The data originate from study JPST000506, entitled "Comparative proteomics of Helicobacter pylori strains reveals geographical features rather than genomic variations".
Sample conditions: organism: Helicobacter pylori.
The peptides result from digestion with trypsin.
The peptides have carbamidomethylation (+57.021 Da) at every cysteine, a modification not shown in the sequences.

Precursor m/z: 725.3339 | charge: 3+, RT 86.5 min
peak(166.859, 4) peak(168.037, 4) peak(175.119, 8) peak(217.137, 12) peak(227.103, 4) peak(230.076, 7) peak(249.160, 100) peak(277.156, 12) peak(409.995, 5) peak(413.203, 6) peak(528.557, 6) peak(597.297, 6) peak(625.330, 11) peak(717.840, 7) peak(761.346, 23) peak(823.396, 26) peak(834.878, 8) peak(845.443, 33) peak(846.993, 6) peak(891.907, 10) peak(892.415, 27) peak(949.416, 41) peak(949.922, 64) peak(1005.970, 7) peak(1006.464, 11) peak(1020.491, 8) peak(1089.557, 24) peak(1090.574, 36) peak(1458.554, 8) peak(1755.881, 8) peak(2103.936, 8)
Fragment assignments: 175.12 is y1; 230.08 is int. DN; 249.16 is a2; 277.16 is b2; 625.33 is y5; 717.84 is y11++; 761.35 is y12++; 834.88 is y13++; 891.91 is y14++; 949.42 is y15++; 949.92 is y15++ iso1; 1005.97 is y16++; 1006.46 is y16++ iso1; 1020.49 is y8
Top candidate: YLDNFSEEREHESVTYR
Assignment confidence: 0.99
Other candidates: nothing close
Modifications: none | Monoisotopic mass: 2172.9712 Da | Precursor mass error: +4.0 ppm | Intensity explained: 59% | Source protein: Protein translocase subunit SecA (secA, O25475) | Location: 799-815 | Precursor neutral mass: 2172.980 Da | Order taken from the database: E7-R9, E10-E12, S13-Y16